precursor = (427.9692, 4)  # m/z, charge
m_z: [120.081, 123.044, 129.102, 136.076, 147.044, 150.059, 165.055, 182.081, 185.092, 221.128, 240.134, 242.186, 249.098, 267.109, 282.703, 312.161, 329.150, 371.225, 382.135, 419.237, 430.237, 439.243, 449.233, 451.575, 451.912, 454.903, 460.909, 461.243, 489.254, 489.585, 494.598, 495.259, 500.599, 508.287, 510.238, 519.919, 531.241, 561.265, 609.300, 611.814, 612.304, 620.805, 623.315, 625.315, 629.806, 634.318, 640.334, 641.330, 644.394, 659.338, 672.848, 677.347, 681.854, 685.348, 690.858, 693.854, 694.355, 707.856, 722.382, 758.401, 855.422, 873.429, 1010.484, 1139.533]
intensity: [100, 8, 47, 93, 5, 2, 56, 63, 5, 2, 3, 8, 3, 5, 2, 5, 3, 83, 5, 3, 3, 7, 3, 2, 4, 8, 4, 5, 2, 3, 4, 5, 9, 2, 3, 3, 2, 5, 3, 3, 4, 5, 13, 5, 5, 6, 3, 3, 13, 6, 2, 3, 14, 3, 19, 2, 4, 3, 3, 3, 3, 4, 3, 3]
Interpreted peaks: 120.081 -> immonium F, 136.076 -> immonium Y, 182.081 -> y1, 242.186 -> b2, 249.098 -> int(EH-H2O), 267.109 -> int(EH), 312.161 -> b5 2+, 329.150 -> y2, 371.225 -> b3, 382.135 -> int(EHD), 460.909 -> b12 3+, 461.243 -> b12 3+ isotope, 508.287 -> b4, 623.315 -> b5, 640.334 -> b11 2+, 681.854 -> b12-H2O 2+, 690.858 -> b12 2+, 722.382 -> b6
Top hit: LKEHDVKKEDGTFY - 0.98
Calculated mass: 1707.8468 Da
Precursor error: +0.5 ppm
Matched intensity: 61%
Cleavages seen: 8 of 13
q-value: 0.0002
Order taken from the database: L1-K2, K7-G11

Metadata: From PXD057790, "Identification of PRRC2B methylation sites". Organism of origin: Homo sapiens. Experimental condition: strain: HEK 293T; extract: chymotrypsin digest. Protein digestion was performed with chymotrypsin. Instrument: Q Exactive (fragmentation by HCD).